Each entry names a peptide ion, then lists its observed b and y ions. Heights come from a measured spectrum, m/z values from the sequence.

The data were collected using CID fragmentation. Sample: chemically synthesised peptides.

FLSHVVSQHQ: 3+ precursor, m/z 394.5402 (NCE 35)
<pre>
147.076  2 [y1]
243.129  1 [b4++]
250.117  1 [y4++]
261.160  10 [b2]
284.135  2 [y2]
292.663  3 [b5++]
299.651  1 [y5++]
342.197  3 [b6++]
348.192  1 [b3]
349.185  1 [y6++]
385.713  1 [b7++]
412.194  1 [y3]
417.714  2 [y7++]
449.743  1 [b8++]
461.230  100 [y8++]
485.251  4 [b4]
499.226  12 [y4]
517.773  33 [y9++]
518.272  33 [b9++]
584.319  3 [b5]
598.294  7 [y5]
683.388  1 [b6]
697.363  3 [y6]
770.420  1 [b7]
834.422  1 [y7]
898.478  1 [b8]
1034.538  1 [y9]
</pre>

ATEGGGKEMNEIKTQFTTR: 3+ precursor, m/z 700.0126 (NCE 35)
<pre>
262.645  2 [y4++]
276.167  6 [y2]
301.151  1 [b7++]
302.135  4 [b3]
359.156  6 [b4]
377.198  8 [y6++]
377.214  8 [y3]
416.178  7 [b5]
431.192  5 [b9++]
441.246  19 [y7++]
473.199  7 [b6]
488.214  5 [b10++]
497.788  31 [y8++]
524.283  24 [y4]
552.735  7 [b11++]
562.309  9 [y9++]
601.294  25 [b7]
609.277  9 [b12++]
619.330  19 [y10++]
652.341  41 [y5]
673.324  29 [b13++]
723.848  6 [b14++]
730.337  9 [b8]
749.372  26 [y12++]
753.389  100 [y6]
813.419  8 [y13++]
841.930  9 [y14++]
861.377  14 [b9]
861.412  14 [b16++]
870.441  34 [y15++]
881.484  35 [y7]
898.952  72 [y16++]
911.936  9 [b17++]
962.459  17 [b18++]
963.473  43 [y17++]
975.420  8 [b10]
994.568  7 [y8]
1013.997  6 [y18++]
1104.463  20 [b11]
1123.611  3 [y9]
1217.547  19 [b12]
1237.654  1 [y10]
1345.642  3 [b13]
1368.694  1 [y11]
1497.737  1 [y12]
1625.832  1 [y13]
</pre>

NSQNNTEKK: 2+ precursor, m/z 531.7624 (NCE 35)
<pre>
202.082  8 [b2]
253.153  3 [y4++]
275.208  40 [y2]
310.174  29 [y5++]
330.141  10 [b3]
367.196  4 [y6++]
404.250  5 [y3]
431.225  26 [y7++]
444.184  7 [b4]
474.741  100 [y8++]
505.298  50 [y4]
558.227  4 [b5]
619.341  15 [y5]
659.274  2 [b6]
733.384  41 [y6]
788.317  15 [b7]
861.442  23 [y7]
916.412  17 [b8]
948.474  4 [y8]
</pre>

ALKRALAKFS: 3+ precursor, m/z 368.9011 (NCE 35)
<pre>
106.050  1 [y1]
157.115  23 [b3++]
185.128  8 [b2]
191.110  1 [y3++]
226.629  1 [y4++]
235.166  4 [b4++]
253.118  8 [y2]
270.684  1 [b5++]
283.171  1 [y5++]
313.223  4 [b3]
318.689  1 [y6++]
327.227  2 [b6++]
362.745  10 [b7++]
381.213  1 [y3]
396.740  9 [y7++]
426.793  14 [b8++]
452.250  19 [y4]
460.787  100 [y8++]
469.325  4 [b4]
500.327  14 [b9++]
517.329  31 [y9++]
540.362  3 [b5]
565.334  1 [y5]
636.372  1 [y6]
653.446  1 [b6]
724.483  3 [b7]
792.473  1 [y7]
852.578  1 [b8]
</pre>

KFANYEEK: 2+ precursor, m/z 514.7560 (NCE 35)
<pre>
147.113  1 [y1]
231.129  4 [b4++]
276.155  14 [y2]
276.171  14 [b2]
284.634  1 [y4++]
312.661  1 [b5++]
341.656  1 [y5++]
347.208  2 [b3]
377.174  1 [y6++]
377.182  1 [b6++]
405.198  3 [y3]
461.251  7 [b4]
568.261  5 [y4]
624.314  3 [b5]
682.304  7 [y5]
753.341  59 [y6]
753.357  59 [b6]
882.399  22 [b7]
900.410  100 [y7]
</pre>

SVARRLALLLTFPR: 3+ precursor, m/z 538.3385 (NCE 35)
<pre>
175.119  11 [y1]
187.108  5 [b2]
210.124  1 [y3++]
258.145  1 [b3]
272.172  14 [y2]
285.677  19 [b5++]
317.190  1 [y5++]
342.219  8 [b6++]
377.738  13 [b7++]
414.246  5 [b4]
419.240  24 [y3]
430.274  4 [y7++]
434.280  13 [b8++]
490.822  25 [b9++]
520.288  100 [y4]
522.334  9 [y9++]
547.364  15 [b10++]
570.347  3 [b5]
597.888  33 [b11++]
600.385  12 [y10++]
633.372  88 [y5]
671.422  53 [b12++]
678.435  4 [y11++]
683.431  5 [b6]
713.954  7 [y12++]
719.948  20 [b13++]
746.456  43 [y6]
754.468  5 [b7]
763.488  2 [y13++]
859.540  13 [y7]
867.552  1 [b8]
930.577  9 [y8]
980.636  1 [b9]
1043.661  7 [y9]
1093.720  1 [b10]
1194.768  1 [b11]
1341.837  1 [b12]
</pre>

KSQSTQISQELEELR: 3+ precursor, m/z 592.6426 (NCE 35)
<pre>
175.119  5 [y1]
209.126  1 [y3++]
216.116  5 [b4++]
216.134  5 [b2]
273.648  1 [y4++]
288.203  16 [y2]
330.190  9 [y5++]
330.669  9 [b6++]
344.193  5 [b3]
387.211  11 [b7++]
394.711  3 [y6++]
417.246  33 [y3]
430.727  28 [b8++]
458.740  16 [y7++]
494.757  18 [b9++]
502.256  29 [y8++]
532.273  12 [b5]
546.288  92 [y4]
558.798  5 [y9++]
559.278  100 [b10++]
615.820  53 [b11++]
622.828  6 [y10++]
659.372  73 [y5]
660.331  51 [b6]
673.352  2 [y11++]
680.341  29 [b12++]
716.868  3 [y12++]
744.862  18 [b13++]
773.415  40 [b7]
780.897  2 [y13++]
788.415  50 [y6]
801.404  34 [b14++]
824.413  2 [y14++]
860.447  17 [b8]
916.473  24 [y7]
988.506  8 [b9]
1003.505  19 [y8]
1116.589  1 [y9]
1117.548  6 [b10]
1230.632  1 [b11]
</pre>

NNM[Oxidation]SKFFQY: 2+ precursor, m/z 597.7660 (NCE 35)
<pre>
182.081  8 [y1]
229.093  5 [b2]
296.131  4 [b5++]
310.140  18 [y2]
369.666  1 [b6++]
376.129  8 [b3]
410.205  1 [y6++]
443.200  5 [b7++]
457.208  8 [y3]
463.161  7 [b4]
483.723  6 [y7++]
507.229  100 [b8++]
540.745  8 [y8++]
591.255  1 [b5]
604.277  2 [y4]
732.372  4 [y5]
738.324  8 [b6]
819.404  9 [y6]
885.392  30 [b7]
966.439  8 [y7]
1013.451  15 [b8]
1080.482  1 [y8]
</pre>

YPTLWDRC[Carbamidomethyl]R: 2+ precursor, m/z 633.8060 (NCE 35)
<pre>
261.123  8 [b2]
335.150  31 [y2]
362.171  7 [b3]
396.682  4 [y5++]
453.224  10 [y6++]
466.735  2 [b7++]
475.255  11 [b4]
491.251  100 [y3]
503.748  64 [y7++]
552.274  34 [y8++]
606.278  30 [y4]
661.334  7 [b5]
776.361  92 [b6]
792.357  7 [y5]
905.441  4 [y6]
932.462  6 [b7]
1006.489  7 [y7]
1092.493  10 [b8]
1103.542  1 [y8]
</pre>

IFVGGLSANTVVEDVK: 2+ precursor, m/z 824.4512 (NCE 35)
<pre>
246.181  4 [y2]
261.160  9 [b2]
360.228  6 [b3]
361.208  9 [y3]
417.250  4 [b4]
452.243  1 [y8++]
474.271  13 [b5]
487.761  2 [y9++]
490.251  19 [y4]
531.277  1 [y10++]
587.355  20 [b6]
589.319  32 [y5]
616.330  5 [y12++]
644.841  7 [y13++]
674.387  19 [b7]
688.388  9 [y6]
694.375  100 [y14++]
745.424  12 [b8]
767.909  16 [y15++]
789.435  20 [y7]
859.467  6 [b9]
903.478  37 [y8]
960.515  4 [b10]
974.515  75 [y9]
1059.583  12 [b11]
1061.547  94 [y10]
1158.652  12 [b12]
1174.631  16 [y11]
1231.653  19 [y12]
1287.694  4 [b13]
1288.674  53 [y13]
1387.743  17 [y14]
1402.721  10 [b14]
1501.790  10 [b15]
1534.811  1 [y15]
</pre>